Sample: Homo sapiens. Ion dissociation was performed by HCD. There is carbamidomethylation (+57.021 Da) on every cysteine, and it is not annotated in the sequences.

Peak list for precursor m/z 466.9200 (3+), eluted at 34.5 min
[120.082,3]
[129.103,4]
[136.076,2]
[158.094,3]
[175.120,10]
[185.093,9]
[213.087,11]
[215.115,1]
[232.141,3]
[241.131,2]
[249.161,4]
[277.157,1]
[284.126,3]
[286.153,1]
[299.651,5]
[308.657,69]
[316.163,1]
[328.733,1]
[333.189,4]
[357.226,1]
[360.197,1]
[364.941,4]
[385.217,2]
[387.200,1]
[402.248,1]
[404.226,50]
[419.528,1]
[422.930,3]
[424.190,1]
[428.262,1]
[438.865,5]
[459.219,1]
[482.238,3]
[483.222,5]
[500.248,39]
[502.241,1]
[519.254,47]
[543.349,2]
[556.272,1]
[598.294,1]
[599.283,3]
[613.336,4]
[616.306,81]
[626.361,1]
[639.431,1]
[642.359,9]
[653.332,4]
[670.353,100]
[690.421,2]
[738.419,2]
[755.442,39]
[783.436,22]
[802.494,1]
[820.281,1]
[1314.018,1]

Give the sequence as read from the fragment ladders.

Converting the precursor at m/z 466.9200 (3+) to neutral mass gives 1397.738 Da.

y ions: C-terminus first, starting mass water plus a proton (19.018):
y1 175.120: +156.102 = R
y2 232.141: +57.021 = G
y3 333.189: +101.048 = T
y4 404.226: +71.037 = A
y5 519.254: +115.028 = D
y6 616.306: +97.052 = P
Subtract the last y ion from the whole peptide (MH+): 782.44 = a gap, not read here

The b series goes from the N-terminus, and its starting value is a proton (1.007):
b2 286.153: +285.146 = a gap that may be E + R, or V + W (this step gives no order)
b3 385.217: +99.064 = V
b4 500.248: +115.031 = D
b5 613.336: +113.088 = L/I
b6 670.353: +57.017 = G
b7 783.436: +113.083 = L/I

That gives [285.146]VDLGLPDATGR; these steps do not settle the rest. Each L may be isoleucine.

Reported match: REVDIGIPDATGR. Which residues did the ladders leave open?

The gap of 285.146 is RE, calculated 285.144.
Calculated mass 1397.726 Da; observed 1397.738 Da.

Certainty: 0.90
Annotation: 158.094 -> y1-17, 175.120 -> y1, 185.093 -> internal PD-28, 213.087 -> internal PD, 215.115 -> y2-17, 232.141 -> y2, 284.126 -> internal PDA, 286.153 -> b2, 299.651 -> y6-18(2+), 308.657 -> y6(2+), 316.163 -> y3-17, 333.189 -> y3, 357.226 -> a3, 385.217 -> b3, 387.200 -> y4-17, 404.226 -> y4, 482.238 -> b4-18, 483.222 -> b4-17, 500.248 -> b4, 519.254 -> y5, 598.294 -> y6-18, 599.283 -> y6-17, 613.336 -> b5, 616.306 -> y6, 642.359 -> a6, 653.332 -> b6-17, 670.353 -> b6, 755.442 -> a7, 783.436 -> b7